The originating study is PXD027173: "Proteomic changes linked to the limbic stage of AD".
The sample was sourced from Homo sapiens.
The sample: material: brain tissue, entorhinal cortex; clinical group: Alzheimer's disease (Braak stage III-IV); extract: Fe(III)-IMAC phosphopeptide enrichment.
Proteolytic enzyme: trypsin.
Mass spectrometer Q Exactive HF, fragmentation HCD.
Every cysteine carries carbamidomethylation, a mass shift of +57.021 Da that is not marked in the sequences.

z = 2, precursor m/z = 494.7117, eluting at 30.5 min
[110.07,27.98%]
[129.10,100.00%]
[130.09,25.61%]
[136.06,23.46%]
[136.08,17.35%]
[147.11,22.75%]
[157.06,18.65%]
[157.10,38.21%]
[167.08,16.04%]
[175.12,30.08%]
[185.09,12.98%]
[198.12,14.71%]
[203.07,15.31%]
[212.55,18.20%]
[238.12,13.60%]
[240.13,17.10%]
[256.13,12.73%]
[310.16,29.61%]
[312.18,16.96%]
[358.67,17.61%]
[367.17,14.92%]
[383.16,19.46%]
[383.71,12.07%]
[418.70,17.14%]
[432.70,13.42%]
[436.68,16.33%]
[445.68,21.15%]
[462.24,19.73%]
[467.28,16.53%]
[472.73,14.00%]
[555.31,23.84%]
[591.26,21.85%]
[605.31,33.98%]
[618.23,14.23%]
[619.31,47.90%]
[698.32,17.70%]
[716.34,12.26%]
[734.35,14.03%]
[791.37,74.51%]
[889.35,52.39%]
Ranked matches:
1. VGEFS[Phospho]GANK (confidence 99%)
Modified residues: phosphorylation on S5
Chemical formula: C39H62N11O17P
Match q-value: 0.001
Protein's organism: Homo sapiens
Residues the ladder does not order: E3-N8
Marked peaks:
ion	m/z
a2	129.10
y1-NH3	130.09
y1	147.11
b2	157.10
y6-H3PO4	605.31
y7-H3PO4	734.35
y8-H3PO4	791.37
y8	889.35